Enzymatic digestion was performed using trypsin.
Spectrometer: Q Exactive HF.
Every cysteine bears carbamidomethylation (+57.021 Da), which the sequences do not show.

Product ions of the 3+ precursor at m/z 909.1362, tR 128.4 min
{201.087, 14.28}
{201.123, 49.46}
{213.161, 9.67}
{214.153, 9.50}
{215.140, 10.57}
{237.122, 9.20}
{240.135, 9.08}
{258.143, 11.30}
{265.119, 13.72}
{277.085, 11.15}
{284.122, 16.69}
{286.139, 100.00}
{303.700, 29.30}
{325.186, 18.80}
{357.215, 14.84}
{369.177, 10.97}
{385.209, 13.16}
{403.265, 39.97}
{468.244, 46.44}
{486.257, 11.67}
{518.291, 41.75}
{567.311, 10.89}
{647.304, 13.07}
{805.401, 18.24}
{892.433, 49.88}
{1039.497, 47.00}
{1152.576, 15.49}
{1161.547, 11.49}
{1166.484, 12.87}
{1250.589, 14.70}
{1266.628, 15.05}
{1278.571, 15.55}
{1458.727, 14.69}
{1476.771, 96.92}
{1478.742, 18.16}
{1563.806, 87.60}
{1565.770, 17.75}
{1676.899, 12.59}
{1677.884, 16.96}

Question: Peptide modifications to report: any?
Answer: Yes - deamidation on N22.

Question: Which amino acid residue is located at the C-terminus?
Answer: Lysine, written K.

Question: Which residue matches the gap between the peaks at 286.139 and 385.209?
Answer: For a gap of 99.070, the match is valine (V), with residue mass 99.068.

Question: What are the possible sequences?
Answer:
1. GDLVTVAETYISPINLFSGTEN(deam)GKAK [98%]

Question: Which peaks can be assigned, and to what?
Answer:
| m/z | ion |
|---|---|
| 286.139 | b3 |
| 1476.771 | y14 |
| 1563.806 | y15 |
| 892.433 | y9 |
| 201.123 | y2-17 |
| 1039.497 | y10 |
| 468.244 | b5-18 |
| 518.291 | y5 |
| 403.265 | y4 |
| 325.186 | int. PIN |
| 805.401 | y8 |
| 1152.576 | y11 |
| 1266.628 | y12 |
| 357.215 | a4 |
| 201.087 | int. AE |
| 265.119 | int. TY |
| 385.209 | b4 |
| 1676.899 | y16 |
| 486.257 | b5 |
| 258.143 | a3 |
| 567.311 | b6-18 |
| 213.161 | int. LV |
| 237.122 | int. TY-28 |

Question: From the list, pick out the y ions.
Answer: y4, y5, y8, y9, y10, y11, y12, y14, y15 and y16.

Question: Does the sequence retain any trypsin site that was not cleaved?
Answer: 1 found, after K24.

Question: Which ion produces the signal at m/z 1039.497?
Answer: Peak at m/z 1039.497, assigned y10: the last 10 residues (FSGTENGKAK), charge 1+.

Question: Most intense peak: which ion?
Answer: At m/z 286.139: b3, corresponding to the first 3 residues (GDL), charge 1+.